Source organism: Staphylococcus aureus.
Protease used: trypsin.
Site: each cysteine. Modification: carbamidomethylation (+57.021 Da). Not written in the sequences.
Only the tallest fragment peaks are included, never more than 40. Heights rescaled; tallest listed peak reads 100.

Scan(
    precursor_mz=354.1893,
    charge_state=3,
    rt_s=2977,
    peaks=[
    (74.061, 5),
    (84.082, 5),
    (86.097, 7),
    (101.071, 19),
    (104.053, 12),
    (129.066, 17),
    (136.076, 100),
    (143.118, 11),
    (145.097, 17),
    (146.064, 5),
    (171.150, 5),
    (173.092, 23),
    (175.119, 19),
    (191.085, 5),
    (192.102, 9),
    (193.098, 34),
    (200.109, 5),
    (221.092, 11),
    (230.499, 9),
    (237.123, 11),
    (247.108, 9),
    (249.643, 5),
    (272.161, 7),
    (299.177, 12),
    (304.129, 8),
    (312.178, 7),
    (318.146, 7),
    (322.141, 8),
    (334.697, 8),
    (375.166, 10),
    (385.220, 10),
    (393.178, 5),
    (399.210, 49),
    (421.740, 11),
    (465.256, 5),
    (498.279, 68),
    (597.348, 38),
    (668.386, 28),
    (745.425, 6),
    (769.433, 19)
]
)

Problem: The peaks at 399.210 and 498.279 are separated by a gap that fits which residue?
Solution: The step is 99.069; valine (V) has residue mass 99.068 and matches it.

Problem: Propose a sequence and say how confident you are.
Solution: AGYTAVVSHR [99%]

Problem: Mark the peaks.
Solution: 74.061 = T immonium, 101.071 = a2, 129.066 = b2, 136.076 = Y immonium, 145.097 = int. TA-CO, 173.092 = int. TA, 175.119 = y1, 193.098 = int. GY-CO, 200.109 = y3(2+), 221.092 = int. GY, 249.643 = y4(2+), 272.161 = int. TAV, 299.177 = y5(2+), 304.129 = int. GYT-H2O, 312.178 = y2, 322.141 = int. GYT, 334.697 = y6(2+), 375.166 = b4-H2O, 385.220 = y7(2+), 393.178 = b4, 399.210 = y3, 498.279 = y4, 597.348 = y5, 668.386 = y6, 769.433 = y7

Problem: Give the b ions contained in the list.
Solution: b2 and b4.

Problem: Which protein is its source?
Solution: Enolase (eno, O69174), residues 363 to 372 (other genes whose proteins hold it: 1).

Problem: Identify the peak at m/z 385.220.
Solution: Identity of m/z 385.220: y7(2+) - the last 7 residues (TAVVSHR), charge 2+.